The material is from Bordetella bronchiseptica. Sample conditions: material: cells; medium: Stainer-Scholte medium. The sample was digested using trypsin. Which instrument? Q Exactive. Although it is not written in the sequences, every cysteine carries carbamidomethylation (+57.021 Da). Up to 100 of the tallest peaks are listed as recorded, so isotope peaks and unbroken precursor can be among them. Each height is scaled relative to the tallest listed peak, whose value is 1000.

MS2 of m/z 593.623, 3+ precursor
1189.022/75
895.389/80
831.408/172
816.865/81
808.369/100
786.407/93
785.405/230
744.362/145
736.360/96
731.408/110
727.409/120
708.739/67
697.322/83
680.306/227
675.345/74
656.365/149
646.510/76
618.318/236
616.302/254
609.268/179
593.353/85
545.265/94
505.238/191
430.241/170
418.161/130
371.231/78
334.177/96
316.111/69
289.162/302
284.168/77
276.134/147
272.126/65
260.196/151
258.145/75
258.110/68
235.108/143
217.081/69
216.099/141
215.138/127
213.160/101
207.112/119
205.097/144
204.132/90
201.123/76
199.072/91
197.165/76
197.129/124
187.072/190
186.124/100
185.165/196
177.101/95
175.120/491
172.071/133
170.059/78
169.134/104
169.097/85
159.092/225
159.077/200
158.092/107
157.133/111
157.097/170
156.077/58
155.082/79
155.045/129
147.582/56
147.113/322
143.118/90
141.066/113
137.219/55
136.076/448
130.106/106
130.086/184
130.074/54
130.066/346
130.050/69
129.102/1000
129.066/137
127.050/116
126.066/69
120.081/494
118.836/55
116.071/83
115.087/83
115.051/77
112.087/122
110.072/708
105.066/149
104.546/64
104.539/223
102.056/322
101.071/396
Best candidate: KEVLGEEVSQADM(ox)ATR (prob. 90%)
Modified residues: oxidation on M13 | Molecular formula: C72H123N21O29S | Monoisotopic mass: 1777.8516 Da | Source protein: Ribonucleoside-diphosphate reductase (L490_4198, A0ABR4RHX3) | Protein positions: 238-253 | Organism: Bordetella bronchiseptica | Stretches of unproven order: K1-E2, V3-E6, D12-T15
Labelled peaks: immonium Q at 101.071; immonium E at 102.056; immonium R-NH3 at 112.087; y2-NH3++ at 130.074; y1-NH3 at 158.092; y1 at 175.120; b2 at 258.145; y4-CH4SO at 430.241; y5 at 609.268; b6 at 656.365; y6 at 680.306; y7-CH4SO at 744.362; b7 at 785.405; b7 isotope at 786.407; y7 at 808.369; y8 at 895.389